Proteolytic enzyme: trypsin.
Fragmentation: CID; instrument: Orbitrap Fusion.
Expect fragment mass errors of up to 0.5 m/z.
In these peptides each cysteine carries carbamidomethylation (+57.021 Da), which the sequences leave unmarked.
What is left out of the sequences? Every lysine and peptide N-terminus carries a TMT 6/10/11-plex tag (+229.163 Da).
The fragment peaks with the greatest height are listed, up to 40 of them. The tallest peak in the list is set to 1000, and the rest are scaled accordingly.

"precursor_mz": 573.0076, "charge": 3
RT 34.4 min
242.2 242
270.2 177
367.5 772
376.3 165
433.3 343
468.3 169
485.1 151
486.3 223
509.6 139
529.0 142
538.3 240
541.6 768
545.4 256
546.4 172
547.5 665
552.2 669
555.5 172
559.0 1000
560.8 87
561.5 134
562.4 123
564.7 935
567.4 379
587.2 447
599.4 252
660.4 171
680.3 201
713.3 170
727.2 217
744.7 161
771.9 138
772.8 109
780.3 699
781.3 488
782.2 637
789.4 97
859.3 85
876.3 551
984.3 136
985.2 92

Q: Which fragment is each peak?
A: 367.5 is y2++, 376.3 is y1, 538.3 is y5++, 545.4 is b3, 567.4 is precursor-H2O+++, 587.2 is y6++, 680.3 is y8++

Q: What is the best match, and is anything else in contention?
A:
1. EGEPNLDKK (prob. 95%)

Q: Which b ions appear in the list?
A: b3.

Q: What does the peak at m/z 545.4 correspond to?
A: m/z 545.4 is identified as b3, representing the first 3 residues (EGE), charge 1+.